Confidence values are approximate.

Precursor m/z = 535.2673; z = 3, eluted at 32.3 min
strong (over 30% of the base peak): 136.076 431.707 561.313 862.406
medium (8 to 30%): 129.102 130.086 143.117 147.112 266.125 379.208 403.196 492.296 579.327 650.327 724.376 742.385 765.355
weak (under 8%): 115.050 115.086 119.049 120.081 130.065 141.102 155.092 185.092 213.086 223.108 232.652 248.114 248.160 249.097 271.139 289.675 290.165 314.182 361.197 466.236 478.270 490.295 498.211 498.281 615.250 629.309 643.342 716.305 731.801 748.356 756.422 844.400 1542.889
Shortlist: {"HQIISYPDC[+57.0215]K[+114.0429]TK": "99%"}
Mods: carbamidomethylation on C9 and a diglycine remnant of ubiquitin on K10 | Molecular formula: C69H110N20O22S | Calculated monoisotopic mass: 1602.7824 Da | Error: -1.5 ppm | Matched intensity: 85% | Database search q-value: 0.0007 | Residues whose order the peaks leave open: H1-Q2
Assignments: 147.112 (y1), 248.160 (y2), 490.295 (y3), 650.327 (y4), 765.355 (y5), 862.406 (y6), 431.707 (y6 2+), 266.125 (b2), 379.208 (b3), 492.296 (b4), 579.327 (b5), 290.165 (b5 2+), 742.385 (b6), 129.102 (y1-H2O), 130.086 (y1-NH3), 844.400 (y6-H2O), 248.114 (b2-H2O), 249.097 (b2-NH3), 361.197 (b3-H2O), 561.313 (b5-H2O), 724.376 (b6-H2O), 185.092 (internal PD-CO), 213.086 (internal PD), 615.250 (internal PDC[+57.0215]K[+114.0429]), 716.305 (internal PDC[+57.0215]K[+114.0429]T), 136.076 (imm. Y)

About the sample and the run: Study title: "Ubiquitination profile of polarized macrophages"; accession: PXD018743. Derived from Mus musculus. Experimental condition: material: macrophages; treatment: interleukin-4; extract: K-ε-GG ubiquitin remnant peptide enrichment. The enzyme used for digestion was trypsin. Fragmentation was carried out by HCD, with Q Exactive as the instrument.